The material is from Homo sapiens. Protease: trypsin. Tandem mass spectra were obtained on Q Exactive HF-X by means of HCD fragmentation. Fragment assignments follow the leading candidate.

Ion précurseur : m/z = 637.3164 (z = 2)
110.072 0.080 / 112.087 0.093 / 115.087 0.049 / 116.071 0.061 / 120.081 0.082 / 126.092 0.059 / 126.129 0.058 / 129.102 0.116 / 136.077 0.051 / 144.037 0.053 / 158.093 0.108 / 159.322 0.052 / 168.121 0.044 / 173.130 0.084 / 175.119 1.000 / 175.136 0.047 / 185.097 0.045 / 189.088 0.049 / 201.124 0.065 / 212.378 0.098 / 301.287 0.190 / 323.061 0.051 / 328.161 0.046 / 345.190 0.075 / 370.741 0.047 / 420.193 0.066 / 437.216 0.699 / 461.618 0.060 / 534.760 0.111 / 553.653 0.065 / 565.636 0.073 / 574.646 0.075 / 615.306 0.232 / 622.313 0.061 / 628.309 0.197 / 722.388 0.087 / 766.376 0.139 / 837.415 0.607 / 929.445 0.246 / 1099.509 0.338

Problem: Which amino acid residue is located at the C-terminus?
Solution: Arginine, i.e. R.

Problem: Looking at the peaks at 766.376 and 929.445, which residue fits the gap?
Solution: A difference of 163.069 is observed; it matches tyrosine (Y), residue mass 163.063.

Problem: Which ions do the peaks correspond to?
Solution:
175.119,y1 +R
437.216,y3 +FD
766.376,y6 +TLD
929.445,y7 +Y
189.088,b2 +ST
345.190,b3 +R
722.388,b6 +YTL
837.415,b7 +D
1099.509,b9 +FD
158.093,y1-NH3
420.193,y3-NH3
534.760,y8-NH3++
328.161,b3-NH3
628.309,parent-H2O++
112.087,Imm-R-NH3
120.081,Imm-F
136.077,Imm-Y

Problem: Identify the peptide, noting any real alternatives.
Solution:
#1 STRYTLDFDR, probability 0.99

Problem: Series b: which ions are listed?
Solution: b2, b3, b6, b7 and b9.

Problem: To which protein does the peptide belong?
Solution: Aggrecan core protein (ACAN, P16112), residues 161 to 170.